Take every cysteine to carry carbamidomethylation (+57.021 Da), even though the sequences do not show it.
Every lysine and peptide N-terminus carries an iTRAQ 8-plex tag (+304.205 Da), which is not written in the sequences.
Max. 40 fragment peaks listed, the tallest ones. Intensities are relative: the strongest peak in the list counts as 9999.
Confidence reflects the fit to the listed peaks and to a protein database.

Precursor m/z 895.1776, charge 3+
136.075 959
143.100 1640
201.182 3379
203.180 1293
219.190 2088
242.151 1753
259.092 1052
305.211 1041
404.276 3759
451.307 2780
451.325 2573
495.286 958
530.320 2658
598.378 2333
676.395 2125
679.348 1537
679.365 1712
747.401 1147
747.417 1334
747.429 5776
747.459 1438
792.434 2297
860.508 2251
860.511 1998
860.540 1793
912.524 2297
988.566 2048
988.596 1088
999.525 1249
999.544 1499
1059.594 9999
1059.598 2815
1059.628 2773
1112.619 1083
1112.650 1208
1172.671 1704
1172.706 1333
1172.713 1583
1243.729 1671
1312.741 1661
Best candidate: VSQGALQALASAAVLSGEQFK (confident, 99%)
Modifications: only the fixed ones; Calculated monoisotopic mass: 2682.5166 Da; Error: -2.1 ppm; Cleavages seen: 13 of 20; Measured neutral mass: 2682.511 Da; Order not shown by the fragments: S2-G4, S11-V14, G17-Q19
Assignments:
136.075 959 <?>
143.100 1640 <?>
201.182 3379 <?>
203.180 1293 <?>
219.190 2088 <?>
242.151 1753 <int(LQ)>
259.092 1052 <?>
305.211 1041 <whole tag>
404.276 3759 <b1>
451.307 2780 <?>
451.325 2573 <y1>
495.286 958 <?>
530.320 2658 <?>
598.378 2333 <y2>
676.395 2125 <b4>
679.348 1537 <?>
679.365 1712 <?>
747.401 1147 <?>
747.417 1334 <y12-H2O^2>
747.429 5776 <b5>
747.459 1438 <?>
792.434 2297 <?>
860.508 2251 <?>
860.511 1998 <b6>
860.540 1793 <?>
912.524 2297 <y5>
988.566 2048 <b7>
988.596 1088 <?>
999.525 1249 <?>
999.544 1499 <y6>
1059.594 9999 <?>
1059.598 2815 <b8>
1059.628 2773 <?>
1112.619 1083 <y7>
1112.650 1208 <?>
1172.671 1704 <?>
1172.706 1333 <b9>
1172.713 1583 <?>
1243.729 1671 <b10>
1312.741 1661 <b11-H2O>

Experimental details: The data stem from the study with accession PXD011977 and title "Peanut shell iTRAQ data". Taxonomy: Arachis hypogaea. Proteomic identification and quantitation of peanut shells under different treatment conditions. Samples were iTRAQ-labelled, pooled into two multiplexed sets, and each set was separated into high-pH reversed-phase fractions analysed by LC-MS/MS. Enzyme: trypsin. Run on TripleTOF 5600.